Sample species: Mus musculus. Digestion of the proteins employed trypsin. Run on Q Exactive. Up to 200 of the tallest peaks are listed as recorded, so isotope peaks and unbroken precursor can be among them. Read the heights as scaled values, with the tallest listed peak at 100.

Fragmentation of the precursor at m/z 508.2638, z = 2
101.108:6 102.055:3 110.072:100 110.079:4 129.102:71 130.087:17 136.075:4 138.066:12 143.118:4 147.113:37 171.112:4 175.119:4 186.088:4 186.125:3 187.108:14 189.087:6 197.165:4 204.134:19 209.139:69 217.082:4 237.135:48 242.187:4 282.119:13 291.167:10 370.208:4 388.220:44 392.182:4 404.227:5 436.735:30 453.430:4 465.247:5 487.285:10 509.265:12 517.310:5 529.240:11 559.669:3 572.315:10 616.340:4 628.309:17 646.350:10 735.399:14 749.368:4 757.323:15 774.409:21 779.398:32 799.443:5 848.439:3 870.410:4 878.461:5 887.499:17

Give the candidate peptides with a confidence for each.
HVYEVPSGK
Conf.: 99%

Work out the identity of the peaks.
110.072 → immonium H
129.102 → y1-H2O
209.139 → a2
237.135 → b2
388.220 → y4
147.113 → y1
779.398 → y7
204.134 → y2
130.087 → y1-NH3
628.309 → b5
187.108 → y2-NH3
529.240 → b4
291.167 → y3
487.285 → y5
101.108 → immonium K
878.461 → y8
136.075 → immonium Y
370.208 → y4-H2O
392.182 → int(VYE)
616.340 → y6
102.055 → immonium E
186.125 → y2-H2O

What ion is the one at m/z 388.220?
That peak, m/z 388.220, is y4: the last 4 residues (PSGK), charge 1+.